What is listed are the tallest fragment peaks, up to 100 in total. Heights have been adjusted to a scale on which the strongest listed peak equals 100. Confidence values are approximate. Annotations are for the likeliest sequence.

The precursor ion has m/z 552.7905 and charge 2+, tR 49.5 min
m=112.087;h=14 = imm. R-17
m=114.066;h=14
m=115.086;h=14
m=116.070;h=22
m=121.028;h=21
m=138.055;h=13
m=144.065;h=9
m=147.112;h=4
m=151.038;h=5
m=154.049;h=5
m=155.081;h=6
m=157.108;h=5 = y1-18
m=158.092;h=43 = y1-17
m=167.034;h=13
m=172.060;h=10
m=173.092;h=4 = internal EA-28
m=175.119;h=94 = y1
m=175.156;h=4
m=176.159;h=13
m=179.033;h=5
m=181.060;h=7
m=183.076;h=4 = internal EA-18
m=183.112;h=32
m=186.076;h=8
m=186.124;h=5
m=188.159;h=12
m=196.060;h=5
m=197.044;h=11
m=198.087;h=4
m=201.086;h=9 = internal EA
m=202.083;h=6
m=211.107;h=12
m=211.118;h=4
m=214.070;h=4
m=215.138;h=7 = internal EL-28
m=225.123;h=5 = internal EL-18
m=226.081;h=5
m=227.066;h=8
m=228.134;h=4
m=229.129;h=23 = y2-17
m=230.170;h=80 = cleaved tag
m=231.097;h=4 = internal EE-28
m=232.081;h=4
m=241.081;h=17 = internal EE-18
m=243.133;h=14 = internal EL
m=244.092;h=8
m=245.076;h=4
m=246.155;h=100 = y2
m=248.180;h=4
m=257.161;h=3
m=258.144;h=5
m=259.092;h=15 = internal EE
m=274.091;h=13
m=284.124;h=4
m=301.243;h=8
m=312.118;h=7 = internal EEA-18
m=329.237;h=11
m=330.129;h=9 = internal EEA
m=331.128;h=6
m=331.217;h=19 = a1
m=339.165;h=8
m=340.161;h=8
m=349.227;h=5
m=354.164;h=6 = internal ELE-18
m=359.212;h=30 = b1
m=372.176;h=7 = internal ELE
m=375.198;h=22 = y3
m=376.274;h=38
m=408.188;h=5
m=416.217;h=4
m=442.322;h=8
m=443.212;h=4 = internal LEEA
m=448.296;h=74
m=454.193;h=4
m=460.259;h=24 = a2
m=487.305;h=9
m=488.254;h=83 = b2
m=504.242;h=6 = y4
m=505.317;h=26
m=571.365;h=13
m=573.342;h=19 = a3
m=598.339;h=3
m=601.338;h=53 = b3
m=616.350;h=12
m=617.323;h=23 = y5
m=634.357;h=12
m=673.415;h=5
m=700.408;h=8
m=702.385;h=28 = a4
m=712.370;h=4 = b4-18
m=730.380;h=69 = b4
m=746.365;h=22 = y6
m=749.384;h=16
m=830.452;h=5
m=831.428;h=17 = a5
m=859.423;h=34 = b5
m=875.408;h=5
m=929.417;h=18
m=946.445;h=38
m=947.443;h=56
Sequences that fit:
1. [TMT6plex]-EELEEAR [0.75]
2. [TMT6plex]-EEIEEAR [0.25]

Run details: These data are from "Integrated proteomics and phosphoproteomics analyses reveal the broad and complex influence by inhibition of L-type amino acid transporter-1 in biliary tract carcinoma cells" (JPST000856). In terms of species, the sample is from Homo sapiens. Recorded for this sample: strain: KKU-100; material: biliary tract cancer cells; extract: whole proteome. Peptides were produced with trypsin as the protease. Spectra were acquired on Q Exactive.